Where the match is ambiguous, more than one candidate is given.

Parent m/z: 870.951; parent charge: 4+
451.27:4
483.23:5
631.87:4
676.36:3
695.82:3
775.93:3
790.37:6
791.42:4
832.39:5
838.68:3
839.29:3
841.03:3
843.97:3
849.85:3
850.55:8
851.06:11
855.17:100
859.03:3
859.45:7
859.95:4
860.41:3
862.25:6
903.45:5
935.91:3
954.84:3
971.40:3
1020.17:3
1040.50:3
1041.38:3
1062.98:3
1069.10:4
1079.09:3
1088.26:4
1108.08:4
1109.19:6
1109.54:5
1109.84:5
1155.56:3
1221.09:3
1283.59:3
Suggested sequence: (+304.21)-EVK(+304.21)PTVQC(+57.02)IC(+57.02)M(+15.99)NLQDHLNGLTETR
Match confidence: 99%
Formula: C134[13C]14H248N38[15N]4O47S3; Calculated mass: 3479.7820 Da; Intensity explained: 10%; Cleavages seen: 6 of 23; Order taken from the database: E1-L13, G19-R24
Marked peaks: 676.36 -> y6 | 790.37 -> y7 | 903.45 -> y8 | 1040.50 -> y9 | 1155.56 -> y10 | 1283.59 -> y11 | 1221.09 -> b15++

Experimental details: The sample was sourced from Homo sapiens. Conditions of this sample: strain: Ramos; material: cells; extract: streptavidin enrichment of probe-labelled proteins (protein-directed ABPP); method: TMT multiplex, MS3, Orbitrap; multiplexed conditions: DMSO or competitors FWG-1A, FWG-1B, FWG-2A, FWG-2B (50 µM, 3 h) followed by alkyne probes FWG-3A, FWG-3B, FWG-4A, FWG-4B (10 µM, 1 h); fraction: 09. The peptides result from digestion with trypsin. Ions fragmented via CID. Fragment tolerance: 0.5 m/z.